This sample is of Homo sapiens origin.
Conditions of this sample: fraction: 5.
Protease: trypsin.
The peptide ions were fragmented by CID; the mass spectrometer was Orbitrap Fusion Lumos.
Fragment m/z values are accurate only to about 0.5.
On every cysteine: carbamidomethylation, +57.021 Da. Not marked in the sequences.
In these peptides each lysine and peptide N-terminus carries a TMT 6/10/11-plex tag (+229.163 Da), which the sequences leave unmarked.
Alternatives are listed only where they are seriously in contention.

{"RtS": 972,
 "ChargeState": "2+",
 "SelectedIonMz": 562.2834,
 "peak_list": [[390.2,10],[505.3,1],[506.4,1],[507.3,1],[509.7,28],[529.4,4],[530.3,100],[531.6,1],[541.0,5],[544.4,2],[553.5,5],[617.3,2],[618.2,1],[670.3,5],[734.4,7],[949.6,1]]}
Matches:
1) M[+15.9949]LEDSQR (0.90)
PTMs: oxidation on M1; Precursor mass error: -1.7 ppm; Intensity explained: 13%; Bonds covered: 1 of 6; Measured neutral mass: 1122.552 Da; Order not shown by the fragments: M1-D4, S5-R7
Annotated peaks: 390.2 = y3; 553.5 = parent-H2O 2+; 734.4 = b4